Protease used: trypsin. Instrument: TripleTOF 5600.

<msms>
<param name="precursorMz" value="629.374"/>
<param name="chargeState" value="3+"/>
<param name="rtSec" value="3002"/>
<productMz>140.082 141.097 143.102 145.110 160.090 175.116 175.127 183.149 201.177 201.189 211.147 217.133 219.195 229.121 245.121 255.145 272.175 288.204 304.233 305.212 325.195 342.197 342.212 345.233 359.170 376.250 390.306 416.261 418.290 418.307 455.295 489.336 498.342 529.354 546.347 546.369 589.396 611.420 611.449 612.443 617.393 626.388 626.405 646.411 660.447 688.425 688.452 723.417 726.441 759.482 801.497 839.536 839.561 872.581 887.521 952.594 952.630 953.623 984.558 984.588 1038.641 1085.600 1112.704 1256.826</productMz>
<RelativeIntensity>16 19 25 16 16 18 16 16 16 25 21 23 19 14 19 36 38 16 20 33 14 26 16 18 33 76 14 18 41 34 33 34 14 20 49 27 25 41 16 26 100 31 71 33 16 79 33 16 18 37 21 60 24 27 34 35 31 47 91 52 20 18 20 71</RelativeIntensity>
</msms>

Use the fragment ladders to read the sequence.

Precursor m/z 629.374 at 3+ works out to 1885.100 Da neutral mass.

y ladder (C-terminus first), start = water + proton (19.018):
y1 175.116: +156.098 = R
y2 288.204: +113.088 = L/I
y ion 416.261: +128.057 = a gap that may be Q, or A + G (this step gives no order)
y ion 529.354: +113.093 = L/I
y ion 626.405: +97.051 = P
y ion 887.521: +261.116 = a gap that may be F + N (this step gives no order)
y ion 984.558: +97.037 = P
y ion 1085.600: +101.042 = T
From the last y ion to the intact peptide (MH+): 800.51 = a gap, not read here

b series, N-terminal residue first, counted from a proton (1.007):
b1 376.250: +375.243 = A with the terminal +304.21
b2 489.336: +113.086 = L/I
b3 546.347: +57.011 = G
b4 617.393: +71.046 = A
b5 688.425: +71.032 = A

Given the precursor mass, the b ion at 688.425 and the y ion at 1085.600 break bonds that are 113.09 apart: L/I

Together the steps give (+304.21)-ALGAALTP[261.116]PL[128.057]LR, with each open stretch written as its mass. Read L as L or I.

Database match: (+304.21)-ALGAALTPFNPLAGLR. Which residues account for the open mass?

261.116 Da is FN, whose residues add up to 261.111.
128.057 Da is AG, whose residues add up to 128.059.
Calculated mass 1885.109 Da; observed 1885.100 Da.

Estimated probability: 0.99
Peaks accounted for: 175.12 (y1), 288.20 (y2), 416.26 (y4), 529.35 (y5), 626.41 (y6), 887.52 (y8), 984.56 (y9), 1085.60 (y10), 376.25 (b1), 489.34 (b2), 546.35 (b3), 617.39 (b4), 688.43 (b5), 723.42 (y7-NH3), 589.40 (a4), 359.17 (int PFN), 305.21 (intact tag)
Another precursor seems to contribute: (+304.21)-IIDLIIPR, 2+, precursor 628.91. Ions: 498.34 (y4), 611.42 (y5), 646.41 (b3), 839.54 (y7), 872.58 (b5)